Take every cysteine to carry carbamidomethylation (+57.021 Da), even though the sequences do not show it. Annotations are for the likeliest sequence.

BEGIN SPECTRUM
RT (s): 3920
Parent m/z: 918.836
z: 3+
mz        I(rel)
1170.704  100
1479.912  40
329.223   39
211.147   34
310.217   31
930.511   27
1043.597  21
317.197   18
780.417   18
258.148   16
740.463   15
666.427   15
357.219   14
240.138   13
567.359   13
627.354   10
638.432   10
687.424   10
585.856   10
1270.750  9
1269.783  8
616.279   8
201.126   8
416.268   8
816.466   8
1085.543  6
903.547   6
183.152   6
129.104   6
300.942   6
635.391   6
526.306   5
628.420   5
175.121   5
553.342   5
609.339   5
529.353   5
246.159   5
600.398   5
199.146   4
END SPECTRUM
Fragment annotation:
y9: 930.511
y10: 1043.597
y3: 317.197
b6: 627.354
y7: 687.424
y4: 416.268
y8: 816.466
b5: 526.306
y1: 175.121
b6-H2O: 609.339
y5: 529.353
y2: 246.159
b2: 199.146
Best hit: VVAQQTPGFAGADLENLLNESALVAAR
Estimated confidence: 0.90
Close rivals: -
PTMs: none
Share of listed intensity explained: 22%
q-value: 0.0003
From protein: ATP-dependent zinc metalloprotease FtsH (ftsH, A0A4R9CGJ7)
Protein positions: 385-411
Species: Carnobacterium divergens
Probable co-eluting peptide: LSGVPLVPAVFQGPLTIK/2 at m/z 918.57, with b2 201.126, b3 258.148, b4 357.219, b6 567.359, b7 666.427, y8 903.547, y11 1170.704, y14 1479.912

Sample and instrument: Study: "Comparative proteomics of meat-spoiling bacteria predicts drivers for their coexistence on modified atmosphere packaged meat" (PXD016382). The sample: material: bacterial cells; medium: meat simulation medium; time: exponential growth phase. The enzyme used for digestion was trypsin. These are HCD spectra acquired on Q Exactive HF-X.